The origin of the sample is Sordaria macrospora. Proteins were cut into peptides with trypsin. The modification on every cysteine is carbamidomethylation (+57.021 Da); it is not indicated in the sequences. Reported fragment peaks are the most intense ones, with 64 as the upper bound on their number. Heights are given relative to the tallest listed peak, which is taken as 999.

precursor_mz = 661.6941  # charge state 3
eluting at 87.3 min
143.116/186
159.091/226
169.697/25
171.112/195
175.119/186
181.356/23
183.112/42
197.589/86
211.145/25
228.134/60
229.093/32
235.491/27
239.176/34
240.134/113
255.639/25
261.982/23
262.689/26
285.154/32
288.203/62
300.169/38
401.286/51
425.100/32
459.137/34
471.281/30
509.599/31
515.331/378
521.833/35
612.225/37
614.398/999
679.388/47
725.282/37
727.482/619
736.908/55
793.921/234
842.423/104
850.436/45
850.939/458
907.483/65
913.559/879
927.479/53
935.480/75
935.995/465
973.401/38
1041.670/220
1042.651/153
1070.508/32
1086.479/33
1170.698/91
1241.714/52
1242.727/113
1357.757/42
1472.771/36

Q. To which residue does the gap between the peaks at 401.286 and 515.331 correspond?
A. Delta = 114.045; match: asparagine (N) (residue mass 114.043).

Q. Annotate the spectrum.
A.
* 614.398 = y5
* 913.559 = y7
* 727.482 = y6
* 515.331 = y4
* 159.091 = immonium W
* 171.112 = b2
* 143.116 = a2
* 175.119 = y1
* 1170.698 = y9
* 288.203 = y2
* 228.134 = internal LN
* 401.286 = y3
* 850.436 = y14 2+
* 300.169 = internal WI
* 1070.508 = b10
* 285.154 = internal GLN
* 229.093 = internal NN

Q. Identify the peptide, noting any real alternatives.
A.
1. LGLNNDDAEKWIVNLIR (prob. 99%)

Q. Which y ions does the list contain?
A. y1, y2, y3, y4, y5, y6, y7, y9 and y14.

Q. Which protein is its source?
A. Eukaryotic translation initiation factor 3 subunit E (INT6, A0A8S9A3I4), residues 379 to 395.

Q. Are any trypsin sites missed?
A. After K10; 1 in total.

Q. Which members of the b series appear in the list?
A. b2 and b10.